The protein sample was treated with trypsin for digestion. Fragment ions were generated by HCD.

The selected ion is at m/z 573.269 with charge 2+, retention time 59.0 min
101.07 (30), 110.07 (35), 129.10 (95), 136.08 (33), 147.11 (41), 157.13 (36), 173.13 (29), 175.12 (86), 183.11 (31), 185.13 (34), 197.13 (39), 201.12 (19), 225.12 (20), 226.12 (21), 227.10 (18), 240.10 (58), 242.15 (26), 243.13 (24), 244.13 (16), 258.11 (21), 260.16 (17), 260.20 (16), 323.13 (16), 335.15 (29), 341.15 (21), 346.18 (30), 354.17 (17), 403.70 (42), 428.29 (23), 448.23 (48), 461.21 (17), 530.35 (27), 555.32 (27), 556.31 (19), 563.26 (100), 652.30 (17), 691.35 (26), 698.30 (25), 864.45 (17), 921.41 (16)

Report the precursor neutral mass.
Neutral mass = 2 × (m/z − 1.00728) = 1144.523 Da.

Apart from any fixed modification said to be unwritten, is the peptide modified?
Yes, this peptide carries cyclisation to pyroglutamate on the N-terminus and carbamidomethylation on C8.

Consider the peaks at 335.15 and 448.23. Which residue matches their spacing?
Peak-to-peak difference 113.08; matches leucine or isoleucine (L/I), residue mass 113.08.

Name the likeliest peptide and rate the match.
[Gln->pyro-Glu]-QLDDKDIC[Carbamidomethyl]R
Reliability: 0.99
Close rivals: none

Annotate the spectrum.
mz,ion
563.26,y(4)
175.12,y(1)
448.23,y(3)
403.70,y(6)++
197.13,a(2)
346.18,y(5)++
101.07,imm(Q)
335.15,y(2)
691.35,y(5)
698.30,b(6)
225.12,b(2)
461.21,y(7)++
921.41,y(7)